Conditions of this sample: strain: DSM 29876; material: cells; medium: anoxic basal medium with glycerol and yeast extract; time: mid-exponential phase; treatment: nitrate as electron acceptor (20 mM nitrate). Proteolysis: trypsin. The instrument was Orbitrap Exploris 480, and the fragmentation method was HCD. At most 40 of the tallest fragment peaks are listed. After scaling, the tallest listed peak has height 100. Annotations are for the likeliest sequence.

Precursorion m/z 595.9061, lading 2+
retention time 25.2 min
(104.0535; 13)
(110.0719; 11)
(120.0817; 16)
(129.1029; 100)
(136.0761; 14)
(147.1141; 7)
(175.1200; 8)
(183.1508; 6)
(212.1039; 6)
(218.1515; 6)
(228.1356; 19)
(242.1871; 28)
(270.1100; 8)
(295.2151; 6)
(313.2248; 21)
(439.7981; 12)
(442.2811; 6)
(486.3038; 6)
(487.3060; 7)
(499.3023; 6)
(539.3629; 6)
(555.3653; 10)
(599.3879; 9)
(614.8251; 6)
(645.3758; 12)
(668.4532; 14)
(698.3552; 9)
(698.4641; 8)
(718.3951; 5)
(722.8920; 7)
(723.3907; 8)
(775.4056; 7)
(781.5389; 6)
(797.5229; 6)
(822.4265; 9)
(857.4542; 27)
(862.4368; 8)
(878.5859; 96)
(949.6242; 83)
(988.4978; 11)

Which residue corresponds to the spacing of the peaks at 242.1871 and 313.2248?
Subtraction gives 71.0377, which matches the residue mass of alanine (A) (71.0371).

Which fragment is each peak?
175.1200 y1, 442.2811 y4, 555.3653 y5, 668.4532 y6, 781.5389 y7, 878.5859 y8, 439.7981 y8²⁺, 949.6242 y9, 539.3629 y10²⁺, 242.1871 b2, 313.2248 b3, 295.2151 b3-H2O

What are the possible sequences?
LKAPIILIGPR (0.99)
Probable co-eluting peptide: IREVFPDMVVLKNPK, charge 3, m/z 595.68; its peaks: 147.1141 y1, 486.3038 y4, 599.3879 y5, 645.3758 b5, 698.4641 y6, 857.4542 b7, 988.4978 b8